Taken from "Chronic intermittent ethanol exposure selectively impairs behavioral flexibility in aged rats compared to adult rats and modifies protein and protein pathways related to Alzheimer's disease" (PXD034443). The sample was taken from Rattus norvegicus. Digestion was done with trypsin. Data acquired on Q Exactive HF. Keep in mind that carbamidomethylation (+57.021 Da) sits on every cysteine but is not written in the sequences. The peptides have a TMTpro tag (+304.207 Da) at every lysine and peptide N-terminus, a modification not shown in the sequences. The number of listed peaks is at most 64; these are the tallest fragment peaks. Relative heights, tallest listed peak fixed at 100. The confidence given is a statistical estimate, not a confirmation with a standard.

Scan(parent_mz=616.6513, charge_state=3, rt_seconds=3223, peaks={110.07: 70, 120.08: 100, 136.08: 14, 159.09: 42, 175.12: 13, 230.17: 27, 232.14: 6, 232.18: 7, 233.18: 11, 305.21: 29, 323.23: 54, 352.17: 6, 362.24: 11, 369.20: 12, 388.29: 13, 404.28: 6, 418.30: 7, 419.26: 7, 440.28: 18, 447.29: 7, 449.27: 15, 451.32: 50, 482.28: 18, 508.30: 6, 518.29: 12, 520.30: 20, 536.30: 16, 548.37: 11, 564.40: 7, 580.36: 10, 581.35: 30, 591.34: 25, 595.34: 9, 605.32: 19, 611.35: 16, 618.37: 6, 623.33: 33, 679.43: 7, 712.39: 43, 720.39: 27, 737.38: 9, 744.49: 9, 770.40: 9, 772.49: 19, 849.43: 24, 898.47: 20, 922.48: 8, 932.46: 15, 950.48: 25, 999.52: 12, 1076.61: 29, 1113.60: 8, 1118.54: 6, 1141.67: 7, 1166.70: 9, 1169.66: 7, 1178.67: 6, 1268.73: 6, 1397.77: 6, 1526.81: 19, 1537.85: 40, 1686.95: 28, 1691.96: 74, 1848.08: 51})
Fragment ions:
ion	m/z
immonium H	110.07
immonium W	159.09
y(1)	175.12
y(2)	232.14
intact tag	305.21
y(3)-NH3	352.17
y(3)	369.20
b(1)	419.26
y(4)	482.28
b(2)	520.30
y(5)	581.35
b(3)	591.34
y(6)	712.39
b(4)	720.39
b(5)	849.43
y(7)	898.47
a(6)	922.48
b(6)-H2O	932.46
b(6)	950.48
y(8)	999.52
b(7)-H2O	1118.54
Candidate sequences:
1. NTAEETWMVIHGR: high
Chemical formula: C74[13C]7H127N21[15N]2O24S
Calculated monoisotopic mass: 1846.9321 Da
Explained intensity: 36%
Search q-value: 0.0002
Source protein: Cytochrome b5 type B (Cyb5b, P04166)
Observed mass: 1846.932 Da
Order not fixed by the main ion series: none